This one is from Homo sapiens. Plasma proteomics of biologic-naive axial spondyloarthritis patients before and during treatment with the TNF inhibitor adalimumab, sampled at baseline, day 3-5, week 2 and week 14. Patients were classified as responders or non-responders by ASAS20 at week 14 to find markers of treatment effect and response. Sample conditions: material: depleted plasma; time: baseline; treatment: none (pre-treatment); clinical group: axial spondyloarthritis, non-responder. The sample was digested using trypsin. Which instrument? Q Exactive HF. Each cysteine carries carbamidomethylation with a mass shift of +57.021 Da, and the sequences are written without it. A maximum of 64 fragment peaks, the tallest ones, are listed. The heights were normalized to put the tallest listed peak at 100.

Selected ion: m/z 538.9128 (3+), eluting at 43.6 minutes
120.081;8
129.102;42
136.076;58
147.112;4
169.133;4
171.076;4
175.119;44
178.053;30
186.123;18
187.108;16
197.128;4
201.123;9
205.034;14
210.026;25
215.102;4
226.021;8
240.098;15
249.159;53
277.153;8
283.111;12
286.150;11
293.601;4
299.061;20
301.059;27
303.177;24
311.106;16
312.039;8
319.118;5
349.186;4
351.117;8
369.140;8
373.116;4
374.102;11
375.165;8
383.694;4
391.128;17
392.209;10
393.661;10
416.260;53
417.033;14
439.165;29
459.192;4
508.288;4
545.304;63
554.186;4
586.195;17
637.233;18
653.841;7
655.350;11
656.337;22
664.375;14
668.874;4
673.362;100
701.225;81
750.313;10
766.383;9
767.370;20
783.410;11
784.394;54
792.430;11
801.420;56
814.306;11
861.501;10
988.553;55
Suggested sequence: M(ox)YQM(ox)DIQQELQR
Posterior probability: 99%
Close rivals: none
Modifications: oxidation on M1 and oxidation on M4 | Chemical formula: C66H107N19O24S2 | Protein match: Apolipoprotein B-100 (APOB, P04114) | Location: 2523-2534 | Organism: Homo sapiens | Neutral mass: 1613.717 Da | Residues the ladder does not order: M1-Y2
Interpreted peaks:
120.081;8 = none
129.102;42 = none
136.076;58 = immonium Y
147.112;4 = none
169.133;4 = none
171.076;4 = none
175.119;44 = y1
178.053;30 = none
186.123;18 = none
187.108;16 = none
197.128;4 = none
201.123;9 = none
205.034;14 = none
210.026;25 = none
215.102;4 = none
226.021;8 = none
240.098;15 = none
249.159;53 = none
277.153;8 = none
283.111;12 = a2
286.150;11 = y2-NH3
293.601;4 = none
299.061;20 = none
301.059;27 = none
303.177;24 = y2
311.106;16 = b2
312.039;8 = none
319.118;5 = none
349.186;4 = none
351.117;8 = none
369.140;8 = none
373.116;4 = none
374.102;11 = none
375.165;8 = b3-CH4SO
383.694;4 = none
391.128;17 = int QM(ox)D
392.209;10 = y6-H2O 2+
393.661;10 = none
416.260;53 = y3
417.033;14 = none
439.165;29 = b3
459.192;4 = none
508.288;4 = none
545.304;63 = y4
554.186;4 = none
586.195;17 = b4
637.233;18 = none
653.841;7 = none
655.350;11 = y5-H2O
656.337;22 = y5-NH3
664.375;14 = none
668.874;4 = none
673.362;100 = y5
701.225;81 = b5
750.313;10 = b6-CH4SO
766.383;9 = none
767.370;20 = none
783.410;11 = y6-H2O
784.394;54 = y6-NH3
792.430;11 = none
801.420;56 = y6
814.306;11 = b6
861.501;10 = none
988.553;55 = none